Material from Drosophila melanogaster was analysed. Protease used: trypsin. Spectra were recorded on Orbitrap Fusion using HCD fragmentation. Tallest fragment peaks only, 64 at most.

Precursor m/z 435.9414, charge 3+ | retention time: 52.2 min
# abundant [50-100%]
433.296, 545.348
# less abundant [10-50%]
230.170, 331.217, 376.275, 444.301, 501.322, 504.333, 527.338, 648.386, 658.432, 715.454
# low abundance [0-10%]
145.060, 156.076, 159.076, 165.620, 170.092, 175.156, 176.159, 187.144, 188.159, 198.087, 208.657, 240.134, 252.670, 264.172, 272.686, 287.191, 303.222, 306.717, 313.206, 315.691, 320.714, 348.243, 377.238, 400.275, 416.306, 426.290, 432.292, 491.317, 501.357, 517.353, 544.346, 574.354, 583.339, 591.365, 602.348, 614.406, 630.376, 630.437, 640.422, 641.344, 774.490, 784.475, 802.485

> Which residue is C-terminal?
Lysine, K.

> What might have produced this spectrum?
[TMT6plex]-TITLGSAGK[TMT6plex], 0.99

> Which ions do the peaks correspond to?
mz,ion
433.296,y2
545.348,b3
444.301,b2
527.338,b3-H2O
331.217,b1
504.333,y3
230.170,intact tag
715.454,b5
376.275,y1
648.386,y5
658.432,b4
784.475,b6-H2O
416.306,a2
591.365,y4
630.376,y5-H2O
517.353,a3
303.222,a1
640.422,b4-H2O
630.437,a4
426.290,b2-H2O
802.485,b6
159.076,internal SA
774.490,a6
315.691,y5-H2O++
145.060,internal GS
252.670,y3++

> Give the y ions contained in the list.
y1, y2, y3, y4 and y5.

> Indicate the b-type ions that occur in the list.
b1, b2, b3, b4, b5 and b6.

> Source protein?
FI04487p (Kyat, Q8SXC2), residues 271 to 279.

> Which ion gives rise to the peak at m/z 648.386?
What appears at m/z 648.386 is y5, namely the last 5 residues (GSAGK), charge 1+.